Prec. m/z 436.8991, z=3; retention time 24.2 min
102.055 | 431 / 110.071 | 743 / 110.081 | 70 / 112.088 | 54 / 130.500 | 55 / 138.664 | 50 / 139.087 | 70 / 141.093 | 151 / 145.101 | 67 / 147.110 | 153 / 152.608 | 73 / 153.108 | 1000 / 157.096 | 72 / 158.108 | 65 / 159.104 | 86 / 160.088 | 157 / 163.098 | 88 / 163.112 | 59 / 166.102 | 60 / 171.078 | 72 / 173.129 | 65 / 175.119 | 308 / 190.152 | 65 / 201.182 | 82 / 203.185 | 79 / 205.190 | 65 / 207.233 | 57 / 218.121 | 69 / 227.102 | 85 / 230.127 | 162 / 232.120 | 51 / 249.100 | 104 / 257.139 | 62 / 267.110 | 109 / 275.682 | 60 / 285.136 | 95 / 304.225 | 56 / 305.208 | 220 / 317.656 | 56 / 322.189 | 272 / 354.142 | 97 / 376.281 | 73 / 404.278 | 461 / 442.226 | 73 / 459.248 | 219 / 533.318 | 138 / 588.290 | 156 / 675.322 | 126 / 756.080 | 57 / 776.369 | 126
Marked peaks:
175.119: y1
322.189: y2
459.248: y3
230.127: y3++
588.290: y4
675.322: y5
776.369: y6
404.278: b1
533.318: b2
442.226: y3-NH3
376.281: a1
354.142: int(SEH)
102.055: immonium E
110.071: immonium H
112.088: immonium R-NH3
Possible peptides:
#1 [iTRAQ8plex]-VETSEHFR (prob. 99%)
Modifications: an iTRAQ 8-plex tag on the N-terminus; Formula: C50[13C]7H89N16[15N]O18; Calculated monoisotopic mass: 1307.6777 Da; Precursor mass error: -1.7 ppm; Backbone bonds with an ion: 7 of 7; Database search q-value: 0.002; Protein: Thymopoietin (TMPO, A0A8C2NEK8); Protein's organism: Capra hircus; Precursor neutral mass: 1307.675 Da; Order not fixed by the main ion series: none

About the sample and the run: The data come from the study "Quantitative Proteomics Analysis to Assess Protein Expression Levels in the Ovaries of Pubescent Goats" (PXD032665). The sample was prepared from Capra hircus. Sample details: strain: Anhui white goat; material: ovary; itraq mix: prepubertal and pubertal ovaries. Protein cleavage by trypsin. Source instrument: Q Exactive HF.